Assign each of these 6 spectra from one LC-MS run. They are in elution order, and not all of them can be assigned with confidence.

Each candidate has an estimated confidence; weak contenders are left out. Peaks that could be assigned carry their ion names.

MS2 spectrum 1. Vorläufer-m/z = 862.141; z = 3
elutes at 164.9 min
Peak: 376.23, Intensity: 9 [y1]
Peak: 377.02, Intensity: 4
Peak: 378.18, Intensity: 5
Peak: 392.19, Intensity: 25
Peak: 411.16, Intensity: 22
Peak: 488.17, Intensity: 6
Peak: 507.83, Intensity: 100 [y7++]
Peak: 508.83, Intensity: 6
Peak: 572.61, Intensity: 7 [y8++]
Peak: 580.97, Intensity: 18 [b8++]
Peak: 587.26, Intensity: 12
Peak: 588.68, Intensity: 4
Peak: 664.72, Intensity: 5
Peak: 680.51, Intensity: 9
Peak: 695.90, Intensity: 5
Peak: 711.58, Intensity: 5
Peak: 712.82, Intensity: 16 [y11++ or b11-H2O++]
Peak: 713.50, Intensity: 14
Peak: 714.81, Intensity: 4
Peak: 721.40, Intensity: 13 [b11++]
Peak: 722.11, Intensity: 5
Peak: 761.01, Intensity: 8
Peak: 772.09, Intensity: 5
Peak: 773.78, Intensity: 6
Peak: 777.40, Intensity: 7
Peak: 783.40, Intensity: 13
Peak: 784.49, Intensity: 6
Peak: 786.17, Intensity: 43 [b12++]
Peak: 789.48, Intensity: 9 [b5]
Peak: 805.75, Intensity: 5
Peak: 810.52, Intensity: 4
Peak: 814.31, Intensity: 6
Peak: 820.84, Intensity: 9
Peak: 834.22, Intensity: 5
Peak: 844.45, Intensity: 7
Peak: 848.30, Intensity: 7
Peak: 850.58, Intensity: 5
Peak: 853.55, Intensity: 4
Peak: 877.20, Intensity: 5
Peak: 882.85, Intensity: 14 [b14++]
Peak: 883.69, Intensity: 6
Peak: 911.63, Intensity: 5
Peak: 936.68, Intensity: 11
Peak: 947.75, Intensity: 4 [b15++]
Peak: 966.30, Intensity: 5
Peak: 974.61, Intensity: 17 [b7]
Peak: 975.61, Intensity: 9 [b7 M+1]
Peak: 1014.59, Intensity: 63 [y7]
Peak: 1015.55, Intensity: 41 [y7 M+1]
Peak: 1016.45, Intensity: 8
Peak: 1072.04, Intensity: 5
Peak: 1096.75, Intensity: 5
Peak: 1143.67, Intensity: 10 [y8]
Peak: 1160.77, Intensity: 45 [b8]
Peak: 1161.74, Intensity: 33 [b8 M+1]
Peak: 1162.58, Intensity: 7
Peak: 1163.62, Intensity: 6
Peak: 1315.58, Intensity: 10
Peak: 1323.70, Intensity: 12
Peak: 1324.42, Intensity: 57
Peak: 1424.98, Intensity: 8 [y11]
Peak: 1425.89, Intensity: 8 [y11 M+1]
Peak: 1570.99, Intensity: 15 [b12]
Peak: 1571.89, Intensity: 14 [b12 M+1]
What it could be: {"(+229.16)-VAELFNAWPALEPPEDLSK(+229.16)": "90%"}
Bonds covered: 8 of 18
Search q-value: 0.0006
Residues whose order the peaks leave open: V1-F5, N6-A7, P9-L11, D16-S18

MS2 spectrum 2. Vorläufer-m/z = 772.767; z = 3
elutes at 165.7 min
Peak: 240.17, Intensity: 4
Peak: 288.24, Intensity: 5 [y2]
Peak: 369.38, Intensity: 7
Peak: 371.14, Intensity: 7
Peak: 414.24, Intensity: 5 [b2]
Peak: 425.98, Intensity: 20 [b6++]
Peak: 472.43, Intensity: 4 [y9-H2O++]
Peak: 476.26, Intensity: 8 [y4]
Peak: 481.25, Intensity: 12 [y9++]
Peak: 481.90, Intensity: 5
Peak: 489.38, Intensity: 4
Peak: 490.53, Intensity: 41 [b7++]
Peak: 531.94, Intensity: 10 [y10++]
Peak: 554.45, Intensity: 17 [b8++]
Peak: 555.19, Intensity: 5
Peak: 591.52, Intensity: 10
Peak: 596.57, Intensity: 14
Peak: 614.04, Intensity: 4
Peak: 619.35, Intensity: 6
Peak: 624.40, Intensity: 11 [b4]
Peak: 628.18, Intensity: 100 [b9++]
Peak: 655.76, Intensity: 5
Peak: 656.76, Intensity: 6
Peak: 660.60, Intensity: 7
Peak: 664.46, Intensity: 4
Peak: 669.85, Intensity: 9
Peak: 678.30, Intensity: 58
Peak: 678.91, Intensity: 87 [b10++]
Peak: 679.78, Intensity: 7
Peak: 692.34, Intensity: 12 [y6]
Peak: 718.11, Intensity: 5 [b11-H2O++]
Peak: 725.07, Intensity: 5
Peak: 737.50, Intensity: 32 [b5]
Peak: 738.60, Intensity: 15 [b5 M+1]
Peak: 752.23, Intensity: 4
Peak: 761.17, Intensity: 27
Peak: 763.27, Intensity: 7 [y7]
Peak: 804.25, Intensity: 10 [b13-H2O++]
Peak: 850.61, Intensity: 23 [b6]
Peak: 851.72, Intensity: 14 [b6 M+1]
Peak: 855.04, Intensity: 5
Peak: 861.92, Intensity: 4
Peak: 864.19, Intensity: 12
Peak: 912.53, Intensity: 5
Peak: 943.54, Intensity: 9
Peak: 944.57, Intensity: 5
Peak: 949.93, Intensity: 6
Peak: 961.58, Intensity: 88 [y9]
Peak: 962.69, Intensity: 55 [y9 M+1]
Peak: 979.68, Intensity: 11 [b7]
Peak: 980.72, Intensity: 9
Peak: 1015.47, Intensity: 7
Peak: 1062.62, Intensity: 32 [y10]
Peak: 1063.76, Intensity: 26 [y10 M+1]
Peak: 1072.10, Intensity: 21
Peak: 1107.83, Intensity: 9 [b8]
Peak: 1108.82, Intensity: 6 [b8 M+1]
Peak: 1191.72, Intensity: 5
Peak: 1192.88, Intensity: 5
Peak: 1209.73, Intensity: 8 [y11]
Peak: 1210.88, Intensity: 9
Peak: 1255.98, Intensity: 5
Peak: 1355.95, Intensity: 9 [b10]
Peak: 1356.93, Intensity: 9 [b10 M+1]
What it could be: {"(+229.16)-ALPLILEQFTPTATDGMIR": "99%"}
Bonds covered: 12 of 18
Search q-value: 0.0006
Residues whose order the peaks leave open: A1-L2, P3-L4, P11-T12, T14-D15, G16-M17, I18-R19

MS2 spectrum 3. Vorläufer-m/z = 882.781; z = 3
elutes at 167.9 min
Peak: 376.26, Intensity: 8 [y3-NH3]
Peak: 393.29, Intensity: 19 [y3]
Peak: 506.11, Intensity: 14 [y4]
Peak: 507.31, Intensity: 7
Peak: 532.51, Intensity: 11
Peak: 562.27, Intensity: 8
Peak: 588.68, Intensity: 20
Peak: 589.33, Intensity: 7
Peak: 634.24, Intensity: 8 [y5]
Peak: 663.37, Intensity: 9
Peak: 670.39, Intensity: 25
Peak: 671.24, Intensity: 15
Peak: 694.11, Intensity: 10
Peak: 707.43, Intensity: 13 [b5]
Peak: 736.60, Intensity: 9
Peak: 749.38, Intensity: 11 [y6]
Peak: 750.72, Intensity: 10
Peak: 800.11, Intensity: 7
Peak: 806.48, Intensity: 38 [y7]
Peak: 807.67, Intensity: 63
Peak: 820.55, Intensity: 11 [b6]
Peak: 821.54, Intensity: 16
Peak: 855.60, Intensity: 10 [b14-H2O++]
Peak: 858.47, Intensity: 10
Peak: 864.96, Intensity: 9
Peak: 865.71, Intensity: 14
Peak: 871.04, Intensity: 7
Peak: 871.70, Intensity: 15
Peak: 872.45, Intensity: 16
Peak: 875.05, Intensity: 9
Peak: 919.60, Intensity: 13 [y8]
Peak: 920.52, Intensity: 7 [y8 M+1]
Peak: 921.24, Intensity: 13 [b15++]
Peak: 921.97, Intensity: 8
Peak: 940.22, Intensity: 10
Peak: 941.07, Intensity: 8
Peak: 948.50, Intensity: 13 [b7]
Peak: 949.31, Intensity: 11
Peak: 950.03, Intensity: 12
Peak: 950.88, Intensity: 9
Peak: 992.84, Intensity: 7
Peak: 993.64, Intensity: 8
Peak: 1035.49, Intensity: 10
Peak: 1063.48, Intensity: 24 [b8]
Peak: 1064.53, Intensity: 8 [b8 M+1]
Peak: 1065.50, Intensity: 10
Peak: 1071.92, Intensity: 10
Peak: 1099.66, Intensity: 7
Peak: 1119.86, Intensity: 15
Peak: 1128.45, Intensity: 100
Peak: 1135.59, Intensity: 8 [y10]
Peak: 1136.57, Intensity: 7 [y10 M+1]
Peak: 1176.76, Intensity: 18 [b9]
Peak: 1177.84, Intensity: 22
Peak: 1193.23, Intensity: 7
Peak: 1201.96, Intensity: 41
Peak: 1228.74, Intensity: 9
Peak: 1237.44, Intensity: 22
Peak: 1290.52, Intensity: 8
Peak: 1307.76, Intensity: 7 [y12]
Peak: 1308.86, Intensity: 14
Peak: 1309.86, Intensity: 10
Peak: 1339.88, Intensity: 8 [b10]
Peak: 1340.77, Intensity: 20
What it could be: {"(+229.16)-GYGSLLQDLYGDTDLGDQLFAR": "99%"}
Bonds covered: 13 of 21
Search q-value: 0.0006
Residues whose order the peaks leave open: G1-L5, G11-D12, T13-D14, F20-R22

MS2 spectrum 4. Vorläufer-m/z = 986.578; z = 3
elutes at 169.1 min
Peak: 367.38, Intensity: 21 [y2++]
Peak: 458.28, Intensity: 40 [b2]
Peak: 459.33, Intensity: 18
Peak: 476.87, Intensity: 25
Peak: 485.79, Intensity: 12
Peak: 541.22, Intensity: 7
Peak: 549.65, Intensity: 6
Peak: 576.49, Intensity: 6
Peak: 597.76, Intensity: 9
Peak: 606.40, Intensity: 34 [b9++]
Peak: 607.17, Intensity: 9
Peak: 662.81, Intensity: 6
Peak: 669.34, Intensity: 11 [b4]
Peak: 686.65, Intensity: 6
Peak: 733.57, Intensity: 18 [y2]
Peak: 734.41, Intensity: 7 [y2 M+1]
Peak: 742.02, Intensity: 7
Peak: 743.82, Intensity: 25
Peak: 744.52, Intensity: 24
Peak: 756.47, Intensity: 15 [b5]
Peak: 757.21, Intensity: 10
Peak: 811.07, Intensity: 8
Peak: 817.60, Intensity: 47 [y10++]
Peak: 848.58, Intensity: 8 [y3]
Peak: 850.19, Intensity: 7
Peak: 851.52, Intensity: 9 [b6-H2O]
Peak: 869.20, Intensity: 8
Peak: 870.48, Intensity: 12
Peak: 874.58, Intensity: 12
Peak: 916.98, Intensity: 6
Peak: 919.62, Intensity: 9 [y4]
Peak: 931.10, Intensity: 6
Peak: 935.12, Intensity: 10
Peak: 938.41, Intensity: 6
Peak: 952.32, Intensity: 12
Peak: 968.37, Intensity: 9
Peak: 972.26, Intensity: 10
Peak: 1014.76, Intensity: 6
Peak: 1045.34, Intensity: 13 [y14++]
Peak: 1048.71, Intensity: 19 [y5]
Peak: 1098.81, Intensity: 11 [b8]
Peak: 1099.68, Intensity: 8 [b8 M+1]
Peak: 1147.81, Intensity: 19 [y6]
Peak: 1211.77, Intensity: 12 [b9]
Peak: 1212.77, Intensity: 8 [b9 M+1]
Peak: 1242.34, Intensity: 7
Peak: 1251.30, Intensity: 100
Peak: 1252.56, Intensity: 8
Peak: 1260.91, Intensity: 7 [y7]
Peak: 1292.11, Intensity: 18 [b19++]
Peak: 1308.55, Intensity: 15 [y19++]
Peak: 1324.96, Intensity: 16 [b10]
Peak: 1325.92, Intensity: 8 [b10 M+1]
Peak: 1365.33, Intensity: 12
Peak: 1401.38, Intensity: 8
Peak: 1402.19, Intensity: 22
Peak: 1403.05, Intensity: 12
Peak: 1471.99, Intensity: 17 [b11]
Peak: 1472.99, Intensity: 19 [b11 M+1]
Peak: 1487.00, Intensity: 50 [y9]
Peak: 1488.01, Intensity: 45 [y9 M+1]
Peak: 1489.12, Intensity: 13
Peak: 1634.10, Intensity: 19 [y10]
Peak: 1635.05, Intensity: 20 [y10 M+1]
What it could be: {"(+229.16)-IDPNSLTQLLFPQ(+0.98)LVEADK(+229.16)K(+229.16)": "95%"}
Bonds covered: 16 of 19
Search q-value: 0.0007
Residues whose order the peaks leave open: P3-N4, T7-Q8, P12-Q13

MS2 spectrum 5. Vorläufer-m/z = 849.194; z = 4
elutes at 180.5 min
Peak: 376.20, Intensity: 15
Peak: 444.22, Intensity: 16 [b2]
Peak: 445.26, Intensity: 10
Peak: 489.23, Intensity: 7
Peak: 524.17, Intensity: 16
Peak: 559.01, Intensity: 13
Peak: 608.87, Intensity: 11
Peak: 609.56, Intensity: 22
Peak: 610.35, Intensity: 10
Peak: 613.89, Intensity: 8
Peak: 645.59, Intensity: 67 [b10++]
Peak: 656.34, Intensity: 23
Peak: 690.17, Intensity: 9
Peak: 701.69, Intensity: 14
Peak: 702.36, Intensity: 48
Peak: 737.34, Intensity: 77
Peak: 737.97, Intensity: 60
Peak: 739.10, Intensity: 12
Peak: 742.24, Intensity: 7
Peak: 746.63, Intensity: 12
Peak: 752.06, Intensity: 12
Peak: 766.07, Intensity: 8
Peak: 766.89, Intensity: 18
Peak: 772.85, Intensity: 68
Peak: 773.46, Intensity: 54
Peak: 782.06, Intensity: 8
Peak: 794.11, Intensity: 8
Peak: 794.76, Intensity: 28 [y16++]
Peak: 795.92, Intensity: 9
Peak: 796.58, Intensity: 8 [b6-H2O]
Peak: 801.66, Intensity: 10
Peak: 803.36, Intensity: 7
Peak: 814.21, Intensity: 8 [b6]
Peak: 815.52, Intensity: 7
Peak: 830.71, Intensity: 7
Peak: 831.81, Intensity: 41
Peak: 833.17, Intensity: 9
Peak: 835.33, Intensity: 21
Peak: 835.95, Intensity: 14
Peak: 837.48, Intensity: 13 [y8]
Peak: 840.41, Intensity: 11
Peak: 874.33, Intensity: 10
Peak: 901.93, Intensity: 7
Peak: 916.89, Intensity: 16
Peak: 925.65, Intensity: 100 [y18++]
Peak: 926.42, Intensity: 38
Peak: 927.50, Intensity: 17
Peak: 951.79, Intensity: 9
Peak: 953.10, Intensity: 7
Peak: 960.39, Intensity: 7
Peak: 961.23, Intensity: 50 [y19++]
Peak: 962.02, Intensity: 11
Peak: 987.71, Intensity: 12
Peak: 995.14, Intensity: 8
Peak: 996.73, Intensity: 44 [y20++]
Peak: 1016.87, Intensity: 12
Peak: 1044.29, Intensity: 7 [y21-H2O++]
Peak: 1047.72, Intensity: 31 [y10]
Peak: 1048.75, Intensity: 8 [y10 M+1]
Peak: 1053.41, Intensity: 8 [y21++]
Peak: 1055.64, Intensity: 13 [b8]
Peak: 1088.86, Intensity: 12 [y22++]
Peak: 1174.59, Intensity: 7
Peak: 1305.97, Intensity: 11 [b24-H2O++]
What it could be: {"(+229.16)-TLPSGELQYALAAFDPSGADIPLAGW(+3.99)TAATR": "35%"}

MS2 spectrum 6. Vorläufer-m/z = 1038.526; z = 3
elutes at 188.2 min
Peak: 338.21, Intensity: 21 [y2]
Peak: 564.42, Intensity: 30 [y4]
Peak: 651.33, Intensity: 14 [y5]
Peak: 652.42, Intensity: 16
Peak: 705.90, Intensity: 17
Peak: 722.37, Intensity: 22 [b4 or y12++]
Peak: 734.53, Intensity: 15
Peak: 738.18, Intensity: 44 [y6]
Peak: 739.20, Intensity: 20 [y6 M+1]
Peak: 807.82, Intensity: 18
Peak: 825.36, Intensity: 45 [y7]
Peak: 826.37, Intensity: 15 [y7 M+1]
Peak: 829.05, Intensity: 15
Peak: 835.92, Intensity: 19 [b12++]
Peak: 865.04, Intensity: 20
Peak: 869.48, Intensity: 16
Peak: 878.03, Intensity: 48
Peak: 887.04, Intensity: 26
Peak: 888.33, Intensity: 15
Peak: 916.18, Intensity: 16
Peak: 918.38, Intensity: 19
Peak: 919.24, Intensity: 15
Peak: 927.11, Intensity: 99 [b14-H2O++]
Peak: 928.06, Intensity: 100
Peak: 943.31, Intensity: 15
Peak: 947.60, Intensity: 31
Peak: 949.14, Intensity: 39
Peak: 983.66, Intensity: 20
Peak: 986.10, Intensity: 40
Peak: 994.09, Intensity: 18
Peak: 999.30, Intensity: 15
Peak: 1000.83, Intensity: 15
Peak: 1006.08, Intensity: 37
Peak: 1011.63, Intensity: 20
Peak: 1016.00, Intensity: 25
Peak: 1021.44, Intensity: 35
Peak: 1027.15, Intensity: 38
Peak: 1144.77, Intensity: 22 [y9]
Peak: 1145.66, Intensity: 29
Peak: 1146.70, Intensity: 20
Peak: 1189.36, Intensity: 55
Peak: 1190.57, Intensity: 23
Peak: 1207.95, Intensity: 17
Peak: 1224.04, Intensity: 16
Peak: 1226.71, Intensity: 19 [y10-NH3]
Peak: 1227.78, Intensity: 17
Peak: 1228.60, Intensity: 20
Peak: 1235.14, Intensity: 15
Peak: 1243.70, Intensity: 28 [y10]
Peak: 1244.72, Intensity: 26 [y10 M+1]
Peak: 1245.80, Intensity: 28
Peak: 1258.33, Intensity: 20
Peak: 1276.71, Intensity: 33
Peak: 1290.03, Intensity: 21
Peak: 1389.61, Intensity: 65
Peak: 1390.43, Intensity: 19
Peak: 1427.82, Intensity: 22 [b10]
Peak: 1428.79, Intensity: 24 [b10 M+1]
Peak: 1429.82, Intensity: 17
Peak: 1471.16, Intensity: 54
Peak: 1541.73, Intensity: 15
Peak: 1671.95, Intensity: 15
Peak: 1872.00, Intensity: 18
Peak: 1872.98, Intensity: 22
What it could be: {"(+229.16)-TYLDLNYDSLQDTVVEW(+3.99)SSSLLYR": "75%"}

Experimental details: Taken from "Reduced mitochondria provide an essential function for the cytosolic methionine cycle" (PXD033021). The origin of the sample is Paratrimastix pyriformis. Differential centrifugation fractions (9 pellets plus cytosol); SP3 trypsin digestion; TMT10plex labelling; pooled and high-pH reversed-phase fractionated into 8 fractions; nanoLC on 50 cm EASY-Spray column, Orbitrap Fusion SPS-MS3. Proteins were proteolysed with trypsin. The measurements used Orbitrap Fusion as the mass spectrometer and CID for fragmentation. Fragment m/z values are accurate only to about 0.5.